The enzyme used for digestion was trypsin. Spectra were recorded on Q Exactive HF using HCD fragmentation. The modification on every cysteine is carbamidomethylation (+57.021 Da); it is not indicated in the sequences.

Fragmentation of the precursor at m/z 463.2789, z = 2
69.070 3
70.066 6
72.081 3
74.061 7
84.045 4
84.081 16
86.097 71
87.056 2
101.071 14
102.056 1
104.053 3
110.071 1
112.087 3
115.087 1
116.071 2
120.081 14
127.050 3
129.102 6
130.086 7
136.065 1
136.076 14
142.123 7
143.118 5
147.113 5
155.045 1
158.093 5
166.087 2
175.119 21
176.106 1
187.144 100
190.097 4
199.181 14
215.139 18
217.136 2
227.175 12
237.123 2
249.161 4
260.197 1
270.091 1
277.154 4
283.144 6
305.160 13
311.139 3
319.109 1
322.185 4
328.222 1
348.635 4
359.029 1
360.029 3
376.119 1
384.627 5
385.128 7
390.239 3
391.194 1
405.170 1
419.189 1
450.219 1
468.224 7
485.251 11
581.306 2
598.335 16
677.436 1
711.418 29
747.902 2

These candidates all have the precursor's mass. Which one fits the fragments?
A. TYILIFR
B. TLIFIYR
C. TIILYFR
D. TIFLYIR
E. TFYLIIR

Answer: C, TIILYFR. Match counts for b and y ions: 2 for A, 5 for B, 7 for C, 3 for D and 2 for E.

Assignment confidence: very strong
Fragment matches:
175.119,y(1)
322.185,y(2)
485.251,y(3)
598.335,y(4)
711.418,y(5)
215.139,b(2)
328.222,b(3)
158.093,y(1)-NH3
305.160,y(2)-NH3
468.224,y(3)-NH3
581.306,y(4)-NH3
74.061,a(1)
187.144,a(2)
199.181,int II-CO
227.175,int II
249.161,int LY-CO
277.154,int LY
283.144,int YF-CO
311.139,int YF
390.239,int ILY
86.097,imm(L/I)
112.087,imm(R-NH3)
120.081,imm(F)
136.076,imm(Y)